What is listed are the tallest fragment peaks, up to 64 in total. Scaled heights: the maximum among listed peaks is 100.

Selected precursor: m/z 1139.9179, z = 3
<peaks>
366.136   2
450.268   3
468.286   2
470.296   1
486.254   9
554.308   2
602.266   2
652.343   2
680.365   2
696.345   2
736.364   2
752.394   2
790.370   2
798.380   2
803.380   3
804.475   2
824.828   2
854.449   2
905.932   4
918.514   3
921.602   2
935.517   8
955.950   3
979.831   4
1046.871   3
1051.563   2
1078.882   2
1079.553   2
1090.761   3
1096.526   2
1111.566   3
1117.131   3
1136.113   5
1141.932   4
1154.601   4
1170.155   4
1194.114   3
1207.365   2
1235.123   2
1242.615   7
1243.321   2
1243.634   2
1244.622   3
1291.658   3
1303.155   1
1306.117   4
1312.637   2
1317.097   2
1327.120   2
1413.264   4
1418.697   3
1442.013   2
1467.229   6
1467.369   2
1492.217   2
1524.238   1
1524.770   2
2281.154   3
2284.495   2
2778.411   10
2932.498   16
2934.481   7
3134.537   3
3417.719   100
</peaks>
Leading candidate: LAVSDPGPVVPEFISVGYVDSHPITTYDSVTR
Chance of being right: 60%
Observed mass: 3416.732 Da
Peaks accounted for:
y16²⁺	905.932
y23²⁺	1291.658
y25	2778.411
y27	2932.498
y28²⁺	1524.238
y29	3134.537
b5	486.254
b10	935.517
p	3417.719

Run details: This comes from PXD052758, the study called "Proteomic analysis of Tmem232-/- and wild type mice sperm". The sample was prepared from Mus musculus. Sample conditions: material: sperm from caudal epididymis; time: 8 weeks old; multiplexed genotypes: Tmem232 knockout and wild type. The digest was prepared with trypsin. Analysis was carried out on timsTOF Pro. Fragment m/z values are singly charged equivalents where a charge could be assigned, and as recorded otherwise.